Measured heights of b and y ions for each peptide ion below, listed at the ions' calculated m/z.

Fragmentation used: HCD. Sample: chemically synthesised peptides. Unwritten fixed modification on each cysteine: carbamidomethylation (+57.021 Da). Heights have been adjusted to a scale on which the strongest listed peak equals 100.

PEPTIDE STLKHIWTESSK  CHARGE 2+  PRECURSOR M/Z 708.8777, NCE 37
147.113; 51 [y1]
189.087; 36 [b2]
234.145; 53 [y2]
321.177; 61 [y3]
450.219; 30 [y4]
484.272; 6 [b8++]
494.248; 17 [y8++]
548.793; 7 [b9++]
551.267; 56 [y5]
567.325; 15 [b5]
614.838; 7 [y10++]
680.409; 36 [b6]
737.346; 100 [y6]
850.430; 56 [y7]
866.488; 12 [b7]
967.536; 7 [b8]
987.489; 79 [y8]
1115.584; 22 [y9]

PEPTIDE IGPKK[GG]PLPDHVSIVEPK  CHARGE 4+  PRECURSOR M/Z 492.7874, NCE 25
147.113; 1 [y1]
171.113; 12 [b2]
244.166; 26 [y2]
319.703; 12 [b5++]
368.229; 4 [b6++]
373.208; 1 [y3]
374.205; 2 [y10+++]
386.234; 1 [y7++]
396.261; 3 [b4]
399.896; 2 [b10+++]
424.771; 11 [b7++]
432.919; 1 [b11+++]
444.250; 5 [y12+++]
454.764; 7 [y8++]
461.930; 1 [b12+++]
472.277; 5 [y4]
512.277; 2 [y9++]
524.963; 3 [y13+++]
560.803; 77 [y10++]
567.661; 2 [y14+++]
575.661; 1 [b15+++]
585.361; 7 [y5]
599.341; 16 [b10++]
600.012; 57 [y15+++]
617.346; 4 [y11++]
619.019; 100 [y16+++]
638.398; 5 [b5]
648.875; 2 [b11++]
665.872; 22 [y12++]
672.393; 20 [y6]
692.391; 5 [b12++]
735.451; 12 [b6]
748.933; 6 [b13++]
771.461; 4 [y7]
786.941; 2 [y13++]
798.467; 4 [b14++]
848.535; 1 [b7]
908.520; 1 [y8]
1120.600; 3 [y10]

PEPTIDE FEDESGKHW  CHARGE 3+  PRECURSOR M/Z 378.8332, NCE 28
205.097; 41 [y1]
264.140; 4 [y4++]
277.118; 20 [b2]
307.656; 24 [y5++]
342.156; 44 [y2]
372.177; 20 [y6++]
392.145; 11 [b3]
429.691; 91 [y7++]
470.251; 4 [y3]
494.212; 100 [y8++]
527.273; 30 [y4]
614.305; 70 [y5]
743.347; 20 [y6]
858.374; 9 [y7]

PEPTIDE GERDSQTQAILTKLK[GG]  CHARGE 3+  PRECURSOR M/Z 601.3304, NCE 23
187.071; 1 [b2]
261.156; 8 [y1]
337.149; 1 [b6++]
358.737; 6 [y5++]
374.240; 9 [y2]
387.672; 7 [b7++]
415.279; 8 [y6++]
450.797; 3 [y7++]
451.702; 23 [b8++]
487.220; 70 [b9++]
502.335; 13 [y3]
514.827; 3 [y8++]
543.762; 36 [b10++]
565.351; 2 [y9++]
600.304; 13 [b11++]
603.382; 72 [y4]
650.828; 6 [b12++]
673.290; 11 [b6]
714.876; 2 [b13++]
716.466; 100 [y5]
771.418; 10 [b14++]
774.338; 8 [b7]
829.551; 39 [y6]
900.588; 32 [y7]
902.396; 11 [b8]
973.433; 44 [b9]
1028.646; 2 [y8]
1086.517; 12 [b10]
1199.601; 2 [b11]

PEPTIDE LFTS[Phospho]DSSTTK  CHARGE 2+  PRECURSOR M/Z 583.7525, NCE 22
147.113; 9 [y1]
248.160; 6 [y2]
261.160; 66 [b2]
349.208; 3 [y3]
362.207; 12 [b3]
436.240; 4 [y4]
453.676; 26 [y8++]
523.272; 12 [y5]
527.210; 41 [y9++]
638.299; 7 [y6]
644.233; 4 [b5]
805.298; 21 [y7]
906.345; 100 [y8]
1053.414; 17 [y9]

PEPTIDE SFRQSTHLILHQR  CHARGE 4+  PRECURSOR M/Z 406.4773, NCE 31
175.119; 31 [y1]
220.622; 36 [y3++]
235.108; 4 [b2]
260.137; 5 [b4++]
277.164; 16 [y4++]
303.178; 100 [y2]
303.653; 3 [b5++]
306.187; 28 [y7+++]
333.706; 11 [y5++]
339.870; 4 [y8+++]
390.248; 20 [y6++]
391.209; 20 [b3]
422.707; 63 [b7++]
440.236; 90 [y3]
440.911; 3 [b11+++]
458.777; 36 [y7++]
463.600; 10 [y11+++]
479.249; 78 [b8++]
509.301; 6 [y8++]
512.623; 13 [y12+++]
519.267; 14 [b4]
535.791; 30 [b9++]
553.320; 81 [y4]
592.333; 9 [b10++]
606.299; 14 [b5]
616.847; 2 [y10++]
666.405; 68 [y5]
707.347; 27 [b6]
779.489; 31 [y6]
844.406; 12 [b7]
957.490; 3 [b8]

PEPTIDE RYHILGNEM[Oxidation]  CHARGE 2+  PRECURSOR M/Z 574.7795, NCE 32
166.053; 100 [y1]
285.661; 9 [b4++]
295.096; 19 [y2]
320.172; 11 [b2]
342.203; 7 [b5++]
370.714; 12 [b6++]
409.139; 7 [y3]
427.735; 26 [b7++]
457.231; 63 [b3]
466.160; 12 [y4]
492.257; 25 [b8++]
570.315; 76 [b4]
579.244; 13 [y5]
683.399; 78 [b5]
692.328; 3 [y6]
740.420; 31 [b6]
854.463; 50 [b7]
983.506; 28 [b8]

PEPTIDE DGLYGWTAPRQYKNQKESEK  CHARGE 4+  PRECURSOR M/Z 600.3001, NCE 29
147.113; 20 [y1]
173.056; 8 [b2]
286.140; 29 [b3]
363.187; 7 [y3]
431.717; 3 [y7++]
492.230; 5 [y4]
512.271; 6 [y12+++]
535.950; 7 [y13+++]
569.632; 19 [y14+++]
577.296; 3 [y9++]
620.325; 8 [y5]
631.659; 25 [y15+++]
650.666; 100 [y16+++]
679.338; 3 [b17+++]
705.020; 96 [y17+++]
742.715; 3 [y18+++]
748.384; 3 [y6]
767.902; 36 [y12++]
803.421; 28 [y13++]
853.945; 74 [y14++]
862.427; 6 [y7]
946.984; 14 [y15++]
975.495; 30 [y16++]

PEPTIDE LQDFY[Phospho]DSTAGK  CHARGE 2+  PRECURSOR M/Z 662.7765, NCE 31
147.113; 15 [y1]
204.134; 19 [y2]
242.150; 33 [b2]
275.171; 14 [y3]
357.177; 13 [b3]
376.219; 11 [y4]
463.251; 18 [y5]
484.692; 12 [y8++]
578.278; 13 [y6]
821.308; 22 [y7]
968.376; 26 [y8]
1083.403; 100 [y9]

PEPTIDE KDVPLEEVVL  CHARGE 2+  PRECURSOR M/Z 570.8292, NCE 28
132.102; 26 [y1]
231.170; 37 [y2]
244.129; 2 [b2]
330.239; 1 [y3]
341.692; 4 [b6++]
343.198; 16 [b3]
406.213; 22 [b7++]
440.250; 1 [b4]
455.748; 20 [b8++]
505.282; 4 [b9++]
553.334; 5 [b5]
682.377; 13 [b6]
798.461; 6 [y7]
811.420; 70 [b7]
910.488; 100 [b8]
1009.556; 36 [b9]